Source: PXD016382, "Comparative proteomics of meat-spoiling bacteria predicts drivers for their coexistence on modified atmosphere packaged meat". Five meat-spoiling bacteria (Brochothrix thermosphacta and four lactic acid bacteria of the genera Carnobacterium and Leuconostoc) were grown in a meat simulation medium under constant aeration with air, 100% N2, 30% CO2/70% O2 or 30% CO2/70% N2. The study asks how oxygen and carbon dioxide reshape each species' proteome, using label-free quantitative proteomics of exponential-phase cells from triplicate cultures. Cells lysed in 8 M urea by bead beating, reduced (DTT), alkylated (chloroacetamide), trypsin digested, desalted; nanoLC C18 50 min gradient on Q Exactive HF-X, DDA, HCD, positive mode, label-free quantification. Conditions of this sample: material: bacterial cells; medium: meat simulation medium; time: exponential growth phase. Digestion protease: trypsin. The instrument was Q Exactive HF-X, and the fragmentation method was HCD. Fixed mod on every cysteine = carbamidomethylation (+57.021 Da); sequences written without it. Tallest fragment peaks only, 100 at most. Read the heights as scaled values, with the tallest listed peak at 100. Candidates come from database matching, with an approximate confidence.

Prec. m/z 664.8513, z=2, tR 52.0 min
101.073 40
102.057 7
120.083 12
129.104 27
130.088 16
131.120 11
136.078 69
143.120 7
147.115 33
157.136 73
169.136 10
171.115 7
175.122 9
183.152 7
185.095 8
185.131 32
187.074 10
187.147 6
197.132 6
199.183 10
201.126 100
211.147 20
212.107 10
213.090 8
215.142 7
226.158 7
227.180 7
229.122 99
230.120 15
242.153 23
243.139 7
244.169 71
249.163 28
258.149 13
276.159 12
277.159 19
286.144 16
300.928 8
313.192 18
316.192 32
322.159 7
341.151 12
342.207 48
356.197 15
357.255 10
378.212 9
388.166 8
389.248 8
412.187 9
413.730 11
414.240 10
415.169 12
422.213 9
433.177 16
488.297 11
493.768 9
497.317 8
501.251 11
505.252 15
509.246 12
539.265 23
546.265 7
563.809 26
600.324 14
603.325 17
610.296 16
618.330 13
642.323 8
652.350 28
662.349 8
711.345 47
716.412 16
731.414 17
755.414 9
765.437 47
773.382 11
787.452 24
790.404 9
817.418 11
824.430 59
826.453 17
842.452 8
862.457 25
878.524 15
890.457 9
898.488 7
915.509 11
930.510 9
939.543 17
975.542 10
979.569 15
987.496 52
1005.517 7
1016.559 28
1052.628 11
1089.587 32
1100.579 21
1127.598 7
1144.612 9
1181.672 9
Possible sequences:
1) DILYLTTSSGMK	99%
Formula: C58H97N13O20S
Monoisotopic mass: 1327.6694 Da
Explained intensity: 34%
Bond coverage: 8 of 11
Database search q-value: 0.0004
Measured neutral mass: 1327.688 Da
Marked peaks:
201.126	a2
229.122	b2
136.078	Imm-Y
824.430	y8
987.496	y9
342.207	b3
711.345	y7
147.115	y1
316.192	int(LTT)
129.104	y1-H2O
1100.579	y10
610.296	y6
130.088	y1-NH3
509.246	y5
422.213	y4